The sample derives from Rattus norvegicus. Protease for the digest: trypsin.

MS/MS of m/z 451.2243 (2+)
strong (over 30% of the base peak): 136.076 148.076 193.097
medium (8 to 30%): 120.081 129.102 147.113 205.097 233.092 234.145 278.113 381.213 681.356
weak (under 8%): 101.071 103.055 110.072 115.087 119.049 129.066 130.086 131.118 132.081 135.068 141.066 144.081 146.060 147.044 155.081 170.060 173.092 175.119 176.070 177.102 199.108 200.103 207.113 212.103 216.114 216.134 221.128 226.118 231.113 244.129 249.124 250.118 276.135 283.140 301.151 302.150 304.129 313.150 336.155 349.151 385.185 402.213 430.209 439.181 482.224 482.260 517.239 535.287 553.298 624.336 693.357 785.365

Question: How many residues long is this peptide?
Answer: 8 residues in total.

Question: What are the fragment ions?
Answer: 147.113: y1; 234.145: y2; 381.213: y3; 482.260: y4; 553.298: y5; 624.336: y6; 681.356: y7; 278.113: b2; 349.151: b3; 129.102: y1-H2O; 130.086: y1-NH3; 216.134: y2-H2O; 535.287: y5-H2O; 193.097: a1; 250.118: a2; 101.071: int GA-CO; 129.066: int GA; 155.081: int AT-H2O; 173.092: int AT; 200.103: int GAA; 221.128: int TF-CO; 226.118: int AAT-H2O; 231.113: int TF-H2O; 244.129: int AAT; 249.124: int TF; 301.151: int GAAT; 336.155: int TFS; 120.081: immonium F; 136.076: immonium Y

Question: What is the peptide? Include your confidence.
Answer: [Carbamidomethyl]-YGAATFSK
P(correct): 90%
Other contenders: nothing close